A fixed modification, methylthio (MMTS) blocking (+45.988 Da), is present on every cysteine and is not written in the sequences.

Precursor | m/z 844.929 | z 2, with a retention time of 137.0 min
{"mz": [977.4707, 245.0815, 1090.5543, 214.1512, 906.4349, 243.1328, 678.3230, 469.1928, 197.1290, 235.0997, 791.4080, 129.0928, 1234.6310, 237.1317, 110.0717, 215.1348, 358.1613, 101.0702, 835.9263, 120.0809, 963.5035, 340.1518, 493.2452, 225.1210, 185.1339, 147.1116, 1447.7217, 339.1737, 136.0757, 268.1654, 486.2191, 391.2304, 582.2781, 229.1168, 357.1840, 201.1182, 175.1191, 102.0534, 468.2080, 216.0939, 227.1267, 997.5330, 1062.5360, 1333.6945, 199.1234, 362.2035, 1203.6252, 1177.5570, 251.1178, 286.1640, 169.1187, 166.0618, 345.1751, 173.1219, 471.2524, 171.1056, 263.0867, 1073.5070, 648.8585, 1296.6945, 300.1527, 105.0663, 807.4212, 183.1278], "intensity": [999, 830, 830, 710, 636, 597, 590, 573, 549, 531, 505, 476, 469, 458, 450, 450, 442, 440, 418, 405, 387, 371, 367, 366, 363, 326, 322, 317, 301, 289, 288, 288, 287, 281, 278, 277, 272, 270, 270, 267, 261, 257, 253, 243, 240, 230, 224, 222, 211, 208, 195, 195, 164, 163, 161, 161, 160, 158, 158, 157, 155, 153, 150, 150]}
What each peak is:
a1	101.07
Imm-E	102.05
y1	147.11
b2-NH3	225.12
LD internal	229.12
EL internal	243.13
LAD internal	300.15
b3-NH3	340.15
y3-NH3	345.18
LDE internal	358.16
y3	362.20
b4-H2O	468.21
b4-NH3	469.19
b4	486.22
y4	493.25
b5-NH3	582.28
y6	678.32
y7	791.41
p-H2O^2+	835.93
y8	906.43
y9	977.47
y10	1090.55
y13	1447.72
Ranked matches:
1) QLDELLADLGQMQSK	99%
Mods: none; Elemental formula: C71H121N19O26S; Taxon: Gallus gallus; Residues the ladder does not order: Q1-L2, D3-E4, G10-Q11, Q13-S14

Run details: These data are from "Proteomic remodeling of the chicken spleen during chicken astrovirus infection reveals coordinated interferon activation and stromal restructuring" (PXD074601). The biological material was derived from Gallus gallus. Sample details: strain: specific-pathogen-free White Leghorn; material: spleen; time: 4 days post-infection. Proteolysis was carried out with trypsin. The mass spectrometer was Q Exactive.